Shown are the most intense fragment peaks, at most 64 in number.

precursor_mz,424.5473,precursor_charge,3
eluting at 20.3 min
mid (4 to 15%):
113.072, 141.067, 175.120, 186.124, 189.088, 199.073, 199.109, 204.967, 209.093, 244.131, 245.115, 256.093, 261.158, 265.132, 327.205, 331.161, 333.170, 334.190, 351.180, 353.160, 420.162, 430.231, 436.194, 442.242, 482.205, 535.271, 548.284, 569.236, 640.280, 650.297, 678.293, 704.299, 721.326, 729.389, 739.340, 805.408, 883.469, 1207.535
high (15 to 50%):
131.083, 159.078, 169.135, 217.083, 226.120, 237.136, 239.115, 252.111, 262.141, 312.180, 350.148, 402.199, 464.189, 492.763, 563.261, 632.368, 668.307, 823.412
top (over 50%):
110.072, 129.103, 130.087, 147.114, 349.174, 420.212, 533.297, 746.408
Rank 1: ASETHNVIASDK (prob. 99%)
Formula: C52H86N16O21
Monoisotopic mass: 1270.6153 Da
Precursor mass error: +3.7 ppm
Matched intensity: 76%
Bonds covered: 10 of 11
Protein: Zinc transporter ZIP9 (SLC39A9, Q9NUM3)
Location: 74-85
Observed mass: 1270.620 Da
Residues the ladder does not order: A1-S2
Matched peaks:
147.114 y1
262.141 y2
349.174 y3
420.212 y4
533.297 y5
632.368 y6
746.408 y7
883.469 y8
442.242 y8 2+
492.763 y9 2+
159.078 b2
739.340 b7
563.261 b11 2+
129.103 y1-H2O
130.087 y1-NH3
244.131 y2-H2O
245.115 y2-NH3
331.161 y3-H2O
402.199 y4-H2O
729.389 y7-NH3
548.284 y10-H2O 2+
141.067 b2-H2O
721.326 b7-H2O
131.083 a2
189.088 int SE-CO
199.073 int SE-H2O
217.083 int SE
239.115 int TH
252.111 int HN
327.205 int NVI
351.180 int HNV
353.160 int THN
482.205 int ETHN
110.072 imm. H

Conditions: This one is from Homo sapiens. The technique used to fragment the peptides was HCD.